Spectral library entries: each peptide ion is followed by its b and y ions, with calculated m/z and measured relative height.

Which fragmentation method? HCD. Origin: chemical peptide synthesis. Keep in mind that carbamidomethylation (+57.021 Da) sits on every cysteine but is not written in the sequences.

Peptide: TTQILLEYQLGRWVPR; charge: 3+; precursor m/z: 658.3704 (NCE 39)
765.433, 100 <y12²⁺> / 708.891, 72 <y11²⁺> / 821.975, 54 <y13²⁺> / 587.828, 45 <y9²⁺> / 652.349, 42 <y10²⁺>
272.172, 32 <y2> / 886.004, 26 <y14²⁺> / 331.161, 17 <b3> / 557.329, 16 <b5> / 203.103, 15 <b2>
175.119, 14 <y1> / 371.240, 9 <y3> / 444.245, 7 <b4> / 506.296, 6 <y8²⁺> / 770.442, 6 <y6>
385.725, 4 <y6²⁺> / 357.214, 3 <y5²⁺> / 442.267, 3 <y7²⁺> / 883.526, 3 <y7> / 1011.585, 2 <y8>
1174.648, 2 <y9> / 1260.683, 2 <b11> / 1303.691, 2 <y10>

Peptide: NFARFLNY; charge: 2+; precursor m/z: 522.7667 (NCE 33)
783.415, 100 <y6> / 182.081, 40 <y1> / 749.409, 37 <b6> / 863.452, 37 <b7> / 636.325, 19 <b5>
489.257, 15 <b4> / 712.378, 14 <y5> / 296.124, 12 <y2> / 262.119, 11 <b2> / 930.483, 10 <y7>
375.208, 4 <b6²⁺> / 333.156, 3 <b3> / 318.666, 2 <b5²⁺>

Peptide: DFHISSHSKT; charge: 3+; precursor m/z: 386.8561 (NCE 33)
400.162, 100 <b3> / 120.066, 70 <y1> / 646.315, 49 <y6> / 335.193, 38 <y3> / 448.733, 38 <y8²⁺>
380.203, 36 <y7²⁺> / 472.251, 27 <y4> / 248.160, 26 <y2> / 236.629, 19 <y4²⁺> / 513.246, 19 <b4>
759.400, 12 <y7> / 559.283, 11 <y5> / 323.661, 10 <y6²⁺> / 600.278, 10 <b5> / 280.145, 7 <y5²⁺>
456.204, 6 <b8²⁺>

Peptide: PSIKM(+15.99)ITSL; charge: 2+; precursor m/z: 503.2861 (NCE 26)
219.134, 100 <y2> / 787.438, 74 <b7> / 437.739, 53 <b8²⁺> / 908.512, 47 <y8> / 394.223, 40 <b7²⁺>
132.102, 37 <y1> / 686.391, 37 <b6> / 821.480, 29 <y7> / 185.092, 28 <b2> / 874.470, 28 <b8>
708.396, 25 <y6> / 320.182, 16 <y3> / 426.271, 12 <b4> / 573.307, 9 <b5> / 298.176, 8 <b3>
580.301, 6 <y5> / 343.699, 3 <b6²⁺>